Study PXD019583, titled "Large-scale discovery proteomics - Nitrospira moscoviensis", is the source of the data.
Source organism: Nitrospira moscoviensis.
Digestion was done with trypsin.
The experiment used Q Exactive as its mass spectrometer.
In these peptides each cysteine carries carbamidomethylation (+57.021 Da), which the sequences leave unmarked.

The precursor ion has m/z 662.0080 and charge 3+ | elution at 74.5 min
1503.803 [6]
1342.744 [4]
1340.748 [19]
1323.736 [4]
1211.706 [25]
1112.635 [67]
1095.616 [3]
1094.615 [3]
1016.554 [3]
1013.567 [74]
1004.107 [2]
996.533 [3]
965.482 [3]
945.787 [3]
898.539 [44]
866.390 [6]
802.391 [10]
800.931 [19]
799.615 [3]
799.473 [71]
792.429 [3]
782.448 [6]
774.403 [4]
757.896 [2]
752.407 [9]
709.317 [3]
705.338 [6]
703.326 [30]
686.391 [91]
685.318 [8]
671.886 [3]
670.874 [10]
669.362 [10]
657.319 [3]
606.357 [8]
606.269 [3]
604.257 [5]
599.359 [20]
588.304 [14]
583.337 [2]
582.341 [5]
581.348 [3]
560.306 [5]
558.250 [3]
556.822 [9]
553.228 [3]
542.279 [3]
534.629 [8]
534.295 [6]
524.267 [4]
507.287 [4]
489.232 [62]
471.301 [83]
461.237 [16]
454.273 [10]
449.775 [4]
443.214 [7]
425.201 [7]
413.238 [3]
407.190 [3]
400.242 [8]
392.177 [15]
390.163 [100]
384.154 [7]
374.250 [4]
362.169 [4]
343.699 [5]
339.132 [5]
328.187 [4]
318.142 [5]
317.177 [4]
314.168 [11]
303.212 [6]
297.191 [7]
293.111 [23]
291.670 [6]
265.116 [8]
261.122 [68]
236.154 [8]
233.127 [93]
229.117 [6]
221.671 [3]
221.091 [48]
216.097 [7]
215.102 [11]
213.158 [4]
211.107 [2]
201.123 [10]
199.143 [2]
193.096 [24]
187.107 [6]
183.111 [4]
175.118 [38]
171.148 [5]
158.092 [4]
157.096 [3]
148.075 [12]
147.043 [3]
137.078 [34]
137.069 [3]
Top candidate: YGYPYEVVDVLSQPAKR (confidence 99%)
Modifications: none
Monoisotopic mass: 1983.0102 Da
Precursor error: -4.0 ppm
Share of listed intensity explained: 87%
Cleavages seen: 15 of 16
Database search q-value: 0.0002
Fragment matches:
y1-NH3+ 158.09
internal VV-CO 171.15
y1+ 175.12
internal LS-H2O 183.11
internal VD-CO 187.11
a2+ 193.10
internal VV 199.14
internal LS 201.12
internal EV-H2O 211.11
internal VL 213.16
internal VD 215.10
internal SQ 216.10
b2+ 221.09
internal EV 229.12
internal YP-CO 233.13
y4++ 236.15
internal YP 261.12
internal YE-CO 265.12
y5-NH3++ 291.67
internal YE 293.11
internal PAK 297.19
y2+ 303.21
internal VVD 314.17
internal GYP 318.14
internal EVV 328.19
y6++ 343.70
y3+ 374.25
b3+ 384.15
internal PYE 390.16
internal YEV 392.18
y7++ 400.24
internal VVDV 413.24
internal EVVD 443.21
y8++ 449.78
y4-NH3+ 454.27
y4+ 471.30
internal PYEV 489.23
y9++ 507.29
y14+++ 534.30
y14+++ iso1 534.63
internal YPYE 553.23
y10++ 556.82
internal PYEVV 588.30
y5+ 599.36
y11++ 606.36
y6-NH3+ 669.36
y12++ 670.87
y6+ 686.39
internal PYEVVD 703.33
y13++ 752.41
y7-NH3+ 782.45
y7+ 799.47
y14++ 800.93
y8+ 898.54
y9-NH3+ 996.53
y9+ 1013.57
y10-H2O+ 1094.62
y10-NH3+ 1095.62
y10+ 1112.64
y11+ 1211.71
y12+ 1340.75
y13+ 1503.80